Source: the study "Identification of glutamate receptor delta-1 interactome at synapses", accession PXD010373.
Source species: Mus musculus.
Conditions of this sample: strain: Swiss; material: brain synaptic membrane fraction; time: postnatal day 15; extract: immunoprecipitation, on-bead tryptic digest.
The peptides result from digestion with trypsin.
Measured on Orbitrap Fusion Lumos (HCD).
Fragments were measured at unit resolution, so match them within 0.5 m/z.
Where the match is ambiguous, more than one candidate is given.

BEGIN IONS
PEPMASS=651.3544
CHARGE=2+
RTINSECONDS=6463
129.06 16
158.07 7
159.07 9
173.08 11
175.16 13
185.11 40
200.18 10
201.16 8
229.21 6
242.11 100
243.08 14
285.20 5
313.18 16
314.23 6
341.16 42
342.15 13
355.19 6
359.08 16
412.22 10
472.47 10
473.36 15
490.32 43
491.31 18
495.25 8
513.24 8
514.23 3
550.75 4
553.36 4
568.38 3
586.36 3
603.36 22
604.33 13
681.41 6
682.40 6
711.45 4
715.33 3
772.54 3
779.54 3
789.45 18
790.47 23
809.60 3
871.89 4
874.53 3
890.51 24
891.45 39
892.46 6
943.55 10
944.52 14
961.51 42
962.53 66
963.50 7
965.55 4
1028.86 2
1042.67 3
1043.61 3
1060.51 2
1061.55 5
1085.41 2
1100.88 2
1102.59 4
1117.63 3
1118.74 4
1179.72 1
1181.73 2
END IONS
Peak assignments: 175.16 y1 +R, 490.32 y4 +PFA, 603.36 y5 +L, 789.45 y6 +W, 890.51 y7 +T, 961.51 y8 +A, 1060.51 y9 +V, 1117.63 y10 +G, 185.11 b2 +(ac)-AA, 242.11 b3 +G, 341.16 b4 +V, 412.22 b5 +A, 513.24 b6 +T, 158.07 y1-NH3, 229.21 y2-NH3, 586.36 y5-NH3, 943.55 y8-H2O, 944.52 y8-NH3, 472.47 y8-H2O²⁺, 1042.67 y9-H2O, 495.25 b6-H2O, 681.41 b7-H2O, 891.45 b9-H2O, 313.18 a4, 159.07 immonium W, 491.31 y4 M+1, 514.23 b6 M+1, 892.46 b9-H2O M+1
Peptide matches:
1) (ac)-AAGVATWLPFAR (99%)
Molecular formula: C62H92N16O15
Monoisotopic mass: 1300.6928 Da
Precursor mass error: +1.1 ppm
Intensity explained: 64%
Bond coverage: 8 of 11
Source protein: A-type voltage-gated potassium channel KCND1 (Kcnd1, Q03719)
Residues: 2-13
Organism: Mus musculus
Observed mass: 1300.694 Da
Order not shown by the fragments: A1-A2, P9-A11